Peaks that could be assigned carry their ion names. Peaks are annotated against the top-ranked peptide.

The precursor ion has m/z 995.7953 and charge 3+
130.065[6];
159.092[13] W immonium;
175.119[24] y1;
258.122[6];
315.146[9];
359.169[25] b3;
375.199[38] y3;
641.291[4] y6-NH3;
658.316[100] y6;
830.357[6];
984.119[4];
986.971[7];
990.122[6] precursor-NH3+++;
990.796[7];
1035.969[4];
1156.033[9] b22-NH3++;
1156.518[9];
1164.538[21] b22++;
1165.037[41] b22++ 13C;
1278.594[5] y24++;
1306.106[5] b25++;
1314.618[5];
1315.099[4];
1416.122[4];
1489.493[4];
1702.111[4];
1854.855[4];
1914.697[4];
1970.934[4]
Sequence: RSDAVGTYQGRW(+15.99)AGVSGYVEGDPADAER (prob. 30%); alternatively something else (prob. 70%)

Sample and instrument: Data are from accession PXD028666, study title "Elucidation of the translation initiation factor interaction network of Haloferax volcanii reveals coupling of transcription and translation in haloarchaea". Sampled organism(s): Haloferax volcanii. Sample conditions: material: cytoplasmic extract, nickel affinity eluate; extract: His6-tag co-affinity isolation, tryptic digest. Proteolytic enzyme: trypsin. Recorded with HCD fragmentation (instrument: LTQ Orbitrap Velos).